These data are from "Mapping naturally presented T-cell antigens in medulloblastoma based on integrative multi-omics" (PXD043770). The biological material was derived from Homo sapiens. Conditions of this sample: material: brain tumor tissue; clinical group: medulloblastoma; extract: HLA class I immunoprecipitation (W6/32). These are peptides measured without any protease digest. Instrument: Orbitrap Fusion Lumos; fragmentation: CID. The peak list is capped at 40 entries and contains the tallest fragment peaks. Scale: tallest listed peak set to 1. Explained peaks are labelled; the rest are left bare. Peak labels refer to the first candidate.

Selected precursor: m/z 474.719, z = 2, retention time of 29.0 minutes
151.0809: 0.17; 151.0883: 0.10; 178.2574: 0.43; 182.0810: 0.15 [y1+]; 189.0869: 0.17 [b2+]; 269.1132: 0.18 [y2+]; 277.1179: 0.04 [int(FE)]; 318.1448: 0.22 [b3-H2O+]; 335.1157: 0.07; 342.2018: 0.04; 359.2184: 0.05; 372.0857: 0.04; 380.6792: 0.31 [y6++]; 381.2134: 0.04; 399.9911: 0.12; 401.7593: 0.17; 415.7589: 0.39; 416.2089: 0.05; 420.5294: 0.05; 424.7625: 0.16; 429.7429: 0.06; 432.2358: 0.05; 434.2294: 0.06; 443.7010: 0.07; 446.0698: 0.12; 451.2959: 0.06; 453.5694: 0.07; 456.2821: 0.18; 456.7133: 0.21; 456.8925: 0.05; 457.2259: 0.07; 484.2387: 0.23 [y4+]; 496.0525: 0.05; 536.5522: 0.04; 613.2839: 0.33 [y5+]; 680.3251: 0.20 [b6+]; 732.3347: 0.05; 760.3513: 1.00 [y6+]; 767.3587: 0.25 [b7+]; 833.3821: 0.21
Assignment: STFESKSY, 0.99
Mods: none; Formula: C42H61N9O16; Monoisotopic mass: 947.4236 Da; Explained intensity: 49%